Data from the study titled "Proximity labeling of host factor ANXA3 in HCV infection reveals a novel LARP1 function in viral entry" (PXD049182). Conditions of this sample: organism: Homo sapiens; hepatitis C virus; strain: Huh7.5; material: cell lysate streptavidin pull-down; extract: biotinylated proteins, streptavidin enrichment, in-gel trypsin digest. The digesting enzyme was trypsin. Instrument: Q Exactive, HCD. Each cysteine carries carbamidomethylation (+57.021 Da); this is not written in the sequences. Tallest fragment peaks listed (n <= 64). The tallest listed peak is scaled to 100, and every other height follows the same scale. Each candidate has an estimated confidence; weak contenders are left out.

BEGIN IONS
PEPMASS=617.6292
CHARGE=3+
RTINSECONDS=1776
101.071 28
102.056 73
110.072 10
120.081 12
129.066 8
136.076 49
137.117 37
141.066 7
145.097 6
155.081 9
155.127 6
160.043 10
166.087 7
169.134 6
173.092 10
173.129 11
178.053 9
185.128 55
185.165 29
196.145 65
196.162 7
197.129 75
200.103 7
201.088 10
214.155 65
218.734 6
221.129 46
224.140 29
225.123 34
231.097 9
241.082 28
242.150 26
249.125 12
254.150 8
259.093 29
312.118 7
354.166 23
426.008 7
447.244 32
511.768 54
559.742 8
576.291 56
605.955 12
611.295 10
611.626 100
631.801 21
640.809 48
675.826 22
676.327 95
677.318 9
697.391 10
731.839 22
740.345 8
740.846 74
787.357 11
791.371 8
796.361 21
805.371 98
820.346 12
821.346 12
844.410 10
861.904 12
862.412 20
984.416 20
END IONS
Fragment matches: 101.071 -> a1; 102.056 -> immonium E; 173.092 -> int(EA-CO); 185.128 -> y1; 200.103 -> int(AQ); 201.088 -> int(EA); 214.155 -> a2; 224.140 -> b2-H2O; 225.123 -> b2-NH3; 231.097 -> int(EE-CO); 241.082 -> int(EE-H2O); 242.150 -> b2; 254.150 -> y2-H2O; 259.093 -> int(EE); 354.166 -> b3-NH3; 447.244 -> y8++; 511.768 -> y9++; 576.291 -> y10++; 611.626 -> p-H2O+++; 631.801 -> y11-H2O++; 640.809 -> y11++; 676.327 -> y12++; 731.839 -> y13-H2O++; 740.846 -> y13++; 796.361 -> y14-H2O++; 805.371 -> y14++; 861.904 -> y15++; 862.412 -> y15++ isotope
Proposed peptide: QLEEAEEEAQR[Label:13C(6)15N(4)]ANASR[Label:13C(6)15N(4)]
Est. probability: 99%
Alternatives: none found
PTMs: a heavy SILAC label on R11 and a heavy SILAC label on R16; Formula: C60[13C]12H119N17[15N]8O31; Precursor error: -0.6 ppm; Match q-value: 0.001; Source protein: Myosin-9 (MYH9, P35579); Residues: 1878-1893